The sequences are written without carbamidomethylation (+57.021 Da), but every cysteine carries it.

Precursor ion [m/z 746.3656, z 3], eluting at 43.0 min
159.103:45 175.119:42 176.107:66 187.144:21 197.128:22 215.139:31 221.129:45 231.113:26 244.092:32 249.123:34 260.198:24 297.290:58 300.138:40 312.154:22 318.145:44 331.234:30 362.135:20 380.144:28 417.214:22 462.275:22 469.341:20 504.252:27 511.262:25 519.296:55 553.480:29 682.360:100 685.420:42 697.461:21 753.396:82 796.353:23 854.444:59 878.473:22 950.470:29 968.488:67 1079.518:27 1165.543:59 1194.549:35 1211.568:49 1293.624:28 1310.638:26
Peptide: FTSVYDTLVDQNTAYGMALK
Assignment confidence: very high
Monoisotopic mass: 2236.0722 Da
Precursor mass error: +1.2 ppm
Matched intensity: 65%
Cleavages seen: 11 of 19
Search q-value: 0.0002
Protein: Pectate lyase superfamily protein domain-containing protein (LOC112286379, A0A2K1K3Y9)
Precursor neutral mass: 2236.075 Da
Explained peaks: 260.198 -> y2; 331.234 -> y3; 462.275 -> y4; 519.296 -> y5; 682.360 -> y6; 753.396 -> y7; 854.444 -> y8; 968.488 -> y9; 1211.568 -> y11; 1310.638 -> y12; 249.123 -> b2; 950.470 -> y9-H2O; 1079.518 -> y10-NH3; 1194.549 -> y11-NH3; 1293.624 -> y12-NH3; 231.113 -> b2-H2O; 318.145 -> b3-H2O; 417.214 -> b4-H2O; 796.353 -> b7-H2O; 221.129 -> a2; 187.144 -> TL-CO internal; 197.128 -> TL-H2O internal; 215.139 -> TL internal; 244.092 -> DQ internal; 362.135 -> YDT-H2O internal; 380.144 -> YDT internal

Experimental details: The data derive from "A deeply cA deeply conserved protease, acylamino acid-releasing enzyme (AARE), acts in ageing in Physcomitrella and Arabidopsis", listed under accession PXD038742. Recorded for this sample: organism: Physcomitrella patens. Protein cleavage by trypsin. The peptides were measured on Q Exactive.